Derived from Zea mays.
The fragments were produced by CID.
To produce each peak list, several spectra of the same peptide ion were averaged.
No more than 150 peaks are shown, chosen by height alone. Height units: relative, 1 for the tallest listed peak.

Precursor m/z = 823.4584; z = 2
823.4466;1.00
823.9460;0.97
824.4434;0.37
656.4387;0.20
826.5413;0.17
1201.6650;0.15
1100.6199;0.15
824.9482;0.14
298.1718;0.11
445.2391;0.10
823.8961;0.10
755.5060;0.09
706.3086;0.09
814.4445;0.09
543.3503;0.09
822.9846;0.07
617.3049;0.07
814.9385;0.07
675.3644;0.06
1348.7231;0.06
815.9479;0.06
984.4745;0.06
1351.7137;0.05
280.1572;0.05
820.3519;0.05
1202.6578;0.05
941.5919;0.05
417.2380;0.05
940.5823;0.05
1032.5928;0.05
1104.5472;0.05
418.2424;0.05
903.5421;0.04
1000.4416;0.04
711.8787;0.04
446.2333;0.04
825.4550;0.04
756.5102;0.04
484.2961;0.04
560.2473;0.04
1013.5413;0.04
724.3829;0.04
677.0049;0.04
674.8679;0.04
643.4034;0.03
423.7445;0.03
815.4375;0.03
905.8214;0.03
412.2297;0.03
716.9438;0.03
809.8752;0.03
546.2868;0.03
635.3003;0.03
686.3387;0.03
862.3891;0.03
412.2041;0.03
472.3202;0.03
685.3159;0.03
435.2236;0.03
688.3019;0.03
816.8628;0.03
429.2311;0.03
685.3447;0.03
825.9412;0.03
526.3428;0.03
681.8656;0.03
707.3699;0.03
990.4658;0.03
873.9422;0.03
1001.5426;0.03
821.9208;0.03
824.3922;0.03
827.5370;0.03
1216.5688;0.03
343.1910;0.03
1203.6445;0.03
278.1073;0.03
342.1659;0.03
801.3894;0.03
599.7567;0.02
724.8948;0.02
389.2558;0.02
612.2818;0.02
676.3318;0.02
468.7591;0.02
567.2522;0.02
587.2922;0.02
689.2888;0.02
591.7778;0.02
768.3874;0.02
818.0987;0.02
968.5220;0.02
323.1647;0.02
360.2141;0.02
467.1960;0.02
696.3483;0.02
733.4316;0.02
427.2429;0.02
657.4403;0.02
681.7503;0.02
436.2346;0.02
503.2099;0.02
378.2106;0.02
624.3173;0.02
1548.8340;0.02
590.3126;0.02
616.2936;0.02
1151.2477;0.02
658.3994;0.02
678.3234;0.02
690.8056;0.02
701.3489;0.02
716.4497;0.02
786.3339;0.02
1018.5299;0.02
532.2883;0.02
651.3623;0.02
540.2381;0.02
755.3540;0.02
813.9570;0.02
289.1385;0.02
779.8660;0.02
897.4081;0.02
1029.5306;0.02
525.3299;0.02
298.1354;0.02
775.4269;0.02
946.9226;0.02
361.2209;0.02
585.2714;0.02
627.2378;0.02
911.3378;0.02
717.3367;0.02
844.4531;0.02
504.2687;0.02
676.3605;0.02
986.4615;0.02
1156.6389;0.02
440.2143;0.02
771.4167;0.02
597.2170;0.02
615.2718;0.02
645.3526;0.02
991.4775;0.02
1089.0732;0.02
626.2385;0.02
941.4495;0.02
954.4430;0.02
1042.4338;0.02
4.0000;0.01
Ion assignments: 472.32 [y4+] | 543.35 [y5+] | 656.44 [y6+] | 755.51 [y7+] | 826.54 [y8+] | 940.58 [y9+] | 1100.62 [y10+] | 1201.67 [y11+] | 1348.72 [y12+] | 674.87 [y12++] | 1548.83 [y14+] | 298.17 [b3+] | 445.24 [b4+] | 546.29 [b5+] | 706.31 [b6+] | 820.35 [b7+] | 990.47 [b9+] | 280.16 [b3-H2O+] | 688.30 [b6-H2O+] | 417.24 [a4+] | 678.32 [a6+] | 814.44 [p-H2O++] | 823.45 [p++] | 657.44 [y6+ M+1] | 756.51 [y7+ M+1] | 814.94 [p-H2O++ M+1] | 815.44 [p-H2O++ M+2] | 815.95 [p-H2O++ M+3] | 823.95 [p++ M+1] | 824.44 [p++ M+2] | 824.95 [p++ M+3] | 827.54 [y8+ M+1] | 941.59 [y9+ M+1] | 991.48 [b9+ M+1] | 1202.66 [y11+ M+1] | 1203.64 [y11+ M+2]
Peptide: PTVFTC[+57.0215]NAVLAALLR (99%)
PTMs: carbamidomethylation on C6
Formula: C74H124N20O20S
Calculated monoisotopic mass: 1644.9021 Da
Matched intensity: 59%
Backbone bonds with an ion: 10 of 14
Residues whose order the peaks leave open: T2-V3, A12-R15